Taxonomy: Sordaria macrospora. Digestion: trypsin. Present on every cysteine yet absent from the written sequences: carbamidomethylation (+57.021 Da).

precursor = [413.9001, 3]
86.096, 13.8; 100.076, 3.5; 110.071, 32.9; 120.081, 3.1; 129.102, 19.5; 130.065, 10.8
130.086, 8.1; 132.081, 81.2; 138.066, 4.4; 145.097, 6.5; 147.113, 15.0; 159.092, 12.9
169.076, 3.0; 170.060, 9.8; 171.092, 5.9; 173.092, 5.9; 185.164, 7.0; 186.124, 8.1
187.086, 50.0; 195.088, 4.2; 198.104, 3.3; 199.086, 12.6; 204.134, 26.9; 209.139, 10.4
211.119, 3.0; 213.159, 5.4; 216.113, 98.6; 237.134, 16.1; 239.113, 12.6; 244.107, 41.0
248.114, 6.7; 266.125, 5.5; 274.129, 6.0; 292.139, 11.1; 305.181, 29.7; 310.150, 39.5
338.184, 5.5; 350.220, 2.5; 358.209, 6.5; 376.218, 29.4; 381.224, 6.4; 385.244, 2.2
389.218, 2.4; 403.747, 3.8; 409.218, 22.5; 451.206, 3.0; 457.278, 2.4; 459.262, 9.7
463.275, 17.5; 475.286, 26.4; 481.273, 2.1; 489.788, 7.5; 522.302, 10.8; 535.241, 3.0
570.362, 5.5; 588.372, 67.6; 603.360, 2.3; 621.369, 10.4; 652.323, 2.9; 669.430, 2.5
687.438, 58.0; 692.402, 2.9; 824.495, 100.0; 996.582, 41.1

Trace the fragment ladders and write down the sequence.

The neutral mass is 1238.678 Da for the 3+ precursor at m/z 413.9001.

In the y series, reading runs from the C-terminus and begins at water plus a proton (19.018):
y1 147.113: +128.095 = K
y2 204.134: +57.021 = G
y3 305.181: +101.047 = T
y4 376.218: +71.037 = A
y5 475.286: +99.068 = V
y6 588.372: +113.086 = L/I
y7 687.438: +99.066 = V
y8 824.495: +137.057 = H
y10 996.582: +172.087 = perhaps A + T (order unknown)
From the last y ion to the whole peptide (MH+): 243.10 = perhaps D + K, or D + Q, or E + N, or G + W (order unknown)

b series from the N-terminal end, starting value H+ (1.007):
b2 244.107: +243.100 = perhaps D + Q, or E + N, or G + W (order unknown)
b 652.323: +408.216 = a gap of unknown composition

Together the steps give <gap 243.100><gap 172.087>HVLVATGK, with each open stretch written as its mass. Read L as L or I.

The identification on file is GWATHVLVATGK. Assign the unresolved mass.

243.100: GW, 243.101 by calculation
172.087: AT, 172.085 by calculation
Total: 1238.677 Da calculated, 1238.678 Da from the precursor.

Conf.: almost certain, 99%
Peak labels: 86.096 = Imm-L/I, 110.071 = Imm-H, 129.102 = y1-H2O, 130.086 = y1-NH3, 145.097 = AT-CO internal, 147.113 = y1, 159.092 = Imm-W, 173.092 = AT internal, 185.164 = VL-CO internal, 186.124 = y2-H2O, 204.134 = y2, 209.139 = HV-CO internal, 211.119 = TH-CO internal, 213.159 = VL internal, 216.113 = a2, 237.134 = HV internal, 239.113 = TH internal, 244.107 = b2, 292.139 = ATH-H2O internal, 305.181 = y3, 310.150 = ATH internal, 338.184 = THV internal, 350.220 = HVL internal, 358.209 = y4-H2O, 376.218 = y4, 385.244 = LVAT internal, 403.747 = y8-H2O 2+, 409.218 = ATHV internal, 457.278 = y5-H2O, 463.275 = y9 2+, 475.286 = y5, 489.788 = y10-H2O 2+, 535.241 = b5-H2O, 570.362 = y6-H2O, 588.372 = y6, 652.323 = b6, 669.430 = y7-H2O, 687.438 = y7, 824.495 = y8, 996.582 = y10